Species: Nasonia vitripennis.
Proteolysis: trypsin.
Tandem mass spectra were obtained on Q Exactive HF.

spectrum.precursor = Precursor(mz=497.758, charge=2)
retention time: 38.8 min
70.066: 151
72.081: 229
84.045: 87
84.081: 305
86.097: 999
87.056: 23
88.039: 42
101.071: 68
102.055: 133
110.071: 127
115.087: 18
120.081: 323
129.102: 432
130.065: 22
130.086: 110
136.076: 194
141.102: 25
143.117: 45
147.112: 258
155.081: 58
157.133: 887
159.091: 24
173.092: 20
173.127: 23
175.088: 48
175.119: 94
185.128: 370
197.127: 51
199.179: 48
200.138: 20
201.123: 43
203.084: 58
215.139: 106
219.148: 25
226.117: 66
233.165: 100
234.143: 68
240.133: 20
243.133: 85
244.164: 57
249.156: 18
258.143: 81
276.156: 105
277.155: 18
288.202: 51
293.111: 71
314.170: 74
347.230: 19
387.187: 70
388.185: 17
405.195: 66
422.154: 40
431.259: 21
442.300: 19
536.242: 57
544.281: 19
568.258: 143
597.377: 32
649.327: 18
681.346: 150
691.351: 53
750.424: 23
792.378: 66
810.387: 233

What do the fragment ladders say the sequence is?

The precursor sits at m/z 497.758 with charge 2+, so the neutral mass is 993.501 Da.

y ions, from the C-terminus, starting at water plus a proton (19.018):
y1 147.112: +128.094 = K
y2 276.156: +129.044 = E
y3 405.195: +129.039 = E
y4 568.258: +163.063 = Y
y5 681.346: +113.088 = L/I
y6 810.387: +129.041 = E
From the last y ion to the intact peptide (MH+): 184.12 = possibly A + L/I

Reading the b ions from the N-terminus, with a proton (1.007) as the start:
b2 185.128: +184.121 = possibly A + L/I
b3 314.170: +129.042 = E

Sequence with mass gaps: [gap 184.121]ELYEEK. Mass does not tell L from I, so L stands for either.

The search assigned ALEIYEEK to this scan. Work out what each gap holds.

Gap 184.121 -> AL (184.121)
The whole peptide comes to 993.502 Da, against 993.501 measured.

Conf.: 0.99
Assigned peaks:
y1 +K: 147.112
y2 +E: 276.156
y3 +E: 405.195
y4 +Y: 568.258
y5 +I: 681.346
y6 +E: 810.387
b2 +AL: 185.128
b3 +E: 314.170
y1-H2O: 129.102
y1-NH3: 130.086
y2-H2O: 258.143
y3-H2O: 387.187
y6-H2O: 792.378
a2: 157.133
internal LE-CO: 215.139
internal LE: 243.133
internal IY: 277.155
internal YE: 293.111
internal YEE: 422.154
immonium E-H2O: 84.045
immonium K-NH3: 84.081
immonium L/I: 86.097
immonium E: 102.055
immonium Y: 136.076